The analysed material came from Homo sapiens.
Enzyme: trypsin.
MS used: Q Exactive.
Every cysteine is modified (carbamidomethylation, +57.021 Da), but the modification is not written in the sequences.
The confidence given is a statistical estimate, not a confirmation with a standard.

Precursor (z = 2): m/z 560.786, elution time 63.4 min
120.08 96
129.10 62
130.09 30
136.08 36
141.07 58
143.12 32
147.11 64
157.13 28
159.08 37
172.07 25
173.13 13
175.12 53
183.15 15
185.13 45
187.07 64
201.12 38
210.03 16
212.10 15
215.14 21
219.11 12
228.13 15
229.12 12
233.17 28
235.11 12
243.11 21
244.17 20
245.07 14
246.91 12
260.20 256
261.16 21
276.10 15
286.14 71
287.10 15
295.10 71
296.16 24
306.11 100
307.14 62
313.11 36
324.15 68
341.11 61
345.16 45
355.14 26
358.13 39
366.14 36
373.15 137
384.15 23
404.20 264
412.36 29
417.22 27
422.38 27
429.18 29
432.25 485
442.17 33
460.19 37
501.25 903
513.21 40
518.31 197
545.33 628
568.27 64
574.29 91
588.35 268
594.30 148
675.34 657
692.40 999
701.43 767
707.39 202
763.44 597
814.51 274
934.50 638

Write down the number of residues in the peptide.
Length: 11 residues.

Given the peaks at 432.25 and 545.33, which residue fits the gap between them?
The step is 113.08; leucine or isoleucine (L/I) has residue mass 113.08 and matches it.

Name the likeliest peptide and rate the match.
  ADGNAFIGDIK, probability 99%

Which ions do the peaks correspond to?
- y6, 692.40
- y9, 934.50
- y5, 545.33
- y7, 763.44
- y4, 432.25
- y2, 260.20
- imm F, 120.08
- internal IGD, 286.14
- y1, 147.11
- b2, 187.07
- y1-H2O, 129.10
- b4-NH3, 341.11
- b4, 358.13
- internal DI-CO, 201.12
- a2, 159.08
- y1-NH3, 130.09
- internal FI-CO, 233.17
- internal GN, 172.07
- internal FI, 261.16
- internal GNA, 243.11
- internal DGN, 287.10
- internal AF, 219.11
- internal DI, 229.12

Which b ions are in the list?
b2 and b4.

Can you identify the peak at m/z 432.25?
At m/z 432.25 the ion is y4, which denotes the last 4 residues (GDIK), charge 1+.